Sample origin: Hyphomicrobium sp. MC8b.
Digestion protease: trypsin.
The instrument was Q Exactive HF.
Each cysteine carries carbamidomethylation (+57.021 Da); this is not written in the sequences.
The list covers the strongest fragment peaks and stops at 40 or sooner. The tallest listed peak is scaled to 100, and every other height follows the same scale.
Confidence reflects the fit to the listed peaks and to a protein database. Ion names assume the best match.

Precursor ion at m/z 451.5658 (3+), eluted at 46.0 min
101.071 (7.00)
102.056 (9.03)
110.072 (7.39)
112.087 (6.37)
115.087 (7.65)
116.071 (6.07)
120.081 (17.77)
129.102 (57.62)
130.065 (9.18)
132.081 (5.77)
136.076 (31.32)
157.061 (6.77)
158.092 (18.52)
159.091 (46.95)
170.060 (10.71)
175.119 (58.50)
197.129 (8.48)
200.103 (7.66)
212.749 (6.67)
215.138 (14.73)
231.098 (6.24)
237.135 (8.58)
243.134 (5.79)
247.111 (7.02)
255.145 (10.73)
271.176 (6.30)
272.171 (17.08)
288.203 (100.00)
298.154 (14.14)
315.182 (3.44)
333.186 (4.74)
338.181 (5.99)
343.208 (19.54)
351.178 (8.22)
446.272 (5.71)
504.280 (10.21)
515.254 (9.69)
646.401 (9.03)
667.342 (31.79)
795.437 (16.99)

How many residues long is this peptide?
10 residues in total.

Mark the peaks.
102.056 -> Imm-E | 112.087 -> Imm-R-17 | 136.076 -> Imm-Y | 158.092 -> y1-17 | 159.091 -> Imm-W | 175.119 -> y1 | 215.138 -> a2 | 243.134 -> b2 | 271.176 -> y2-17 | 288.203 -> y2 | 315.182 -> int(WK) | 504.280 -> y4 | 667.342 -> y5 | 795.437 -> y6

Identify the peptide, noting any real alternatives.
* IEEWKYTDLR | 99%

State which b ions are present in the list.
b2.

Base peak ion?
m/z 288.203 is due to y2, that is, the last 2 residues (LR), charge 1+.